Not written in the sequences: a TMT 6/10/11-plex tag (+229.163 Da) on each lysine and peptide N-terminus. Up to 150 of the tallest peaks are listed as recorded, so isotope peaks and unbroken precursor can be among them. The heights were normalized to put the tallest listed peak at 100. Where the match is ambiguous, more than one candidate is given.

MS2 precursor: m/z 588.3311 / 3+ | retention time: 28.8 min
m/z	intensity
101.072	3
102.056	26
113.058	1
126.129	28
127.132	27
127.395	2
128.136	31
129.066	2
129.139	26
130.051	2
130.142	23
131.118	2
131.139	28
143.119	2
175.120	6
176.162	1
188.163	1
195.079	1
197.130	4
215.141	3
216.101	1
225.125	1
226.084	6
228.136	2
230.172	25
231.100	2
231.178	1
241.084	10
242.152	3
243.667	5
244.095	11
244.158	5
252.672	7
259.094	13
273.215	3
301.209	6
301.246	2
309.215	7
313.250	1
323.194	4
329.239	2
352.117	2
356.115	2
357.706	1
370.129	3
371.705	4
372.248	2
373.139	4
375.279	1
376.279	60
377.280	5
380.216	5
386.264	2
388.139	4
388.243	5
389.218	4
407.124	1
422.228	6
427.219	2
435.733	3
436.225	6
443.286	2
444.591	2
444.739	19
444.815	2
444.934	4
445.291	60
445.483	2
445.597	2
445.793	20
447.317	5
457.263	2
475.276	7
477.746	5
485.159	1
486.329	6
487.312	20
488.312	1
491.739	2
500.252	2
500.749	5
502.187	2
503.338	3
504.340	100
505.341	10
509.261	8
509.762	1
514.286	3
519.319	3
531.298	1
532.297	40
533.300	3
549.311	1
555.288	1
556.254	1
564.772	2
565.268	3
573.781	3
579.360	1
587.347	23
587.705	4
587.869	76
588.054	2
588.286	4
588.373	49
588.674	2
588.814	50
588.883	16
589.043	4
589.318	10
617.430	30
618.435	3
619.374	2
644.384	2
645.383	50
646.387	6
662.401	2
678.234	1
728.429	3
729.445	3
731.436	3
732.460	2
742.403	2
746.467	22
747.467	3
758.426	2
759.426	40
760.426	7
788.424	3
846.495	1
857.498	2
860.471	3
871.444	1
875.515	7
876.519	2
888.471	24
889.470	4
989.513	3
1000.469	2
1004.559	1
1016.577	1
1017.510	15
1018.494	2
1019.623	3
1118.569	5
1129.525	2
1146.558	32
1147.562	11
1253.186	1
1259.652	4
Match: ASSGLNEEEIQK
Posterior probability: 0.99
PTMs: only the fixed ones | Calculated mass: 1761.9514 Da | Precursor mass error: +11.3 ppm | Share of listed intensity explained: 62% | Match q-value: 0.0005 | Neutral mass: 1761.971 Da | Stretches of unproven order: none
Peaks accounted for: 376.279 y1 | 504.340 y2 | 252.672 y2²⁺ | 617.430 y3 | 309.215 y3²⁺ | 746.467 y4 | 875.515 y5 | 1004.559 y6 | 301.209 b1 | 388.243 b2 | 475.276 b3 | 532.297 b4 | 645.383 b5 | 759.426 b6 | 888.471 b7 | 1017.510 b8 | 1146.558 b9 | 1259.652 b10 | 486.329 y2-H2O | 487.312 y2-NH3 | 244.158 y2-NH3²⁺ | 729.445 y4-NH3 | 857.498 y5-H2O | 457.263 b3-H2O | 514.286 b4-H2O | 742.403 b6-NH3 | 871.444 b7-NH3 | 1129.525 b9-NH3 | 273.215 a1 | 731.436 a6 | 860.471 a7 | 989.513 a8 | 1118.569 a9 | 216.101 int. NE-CO | 226.084 int. NE-H2O | 228.136 int. LN | 231.100 int. EE-CO | 241.084 int. EE-H2O | 242.152 int. IQ | 244.095 int. NE | 259.094 int. EE | 370.129 int. EEE-H2O | 373.139 int. NEE | 388.139 int. EEE | 101.072 imm. Q | 102.056 imm. E | 230.172 intact tag | 126.129 tag reporter | 127.132 tag reporter | 128.136 tag reporter | 129.139 tag reporter | 130.142 tag reporter | 131.139 tag reporter | 231.178 intact tag iso1 | 377.280 y1 iso1 | 488.312 y2-NH3 iso1 | 505.341 y2 iso1 | 533.300 b4 iso1 | 618.435 y3 iso1 | 646.387 b5 iso1 | 747.467 y4 iso1 | 760.426 b6 iso1 | 876.519 y5 iso1 | 889.470 b7 iso1 | 1147.562 b9 iso1

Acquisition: Digestion enzyme: trypsin. The method of fragmentation was HCD.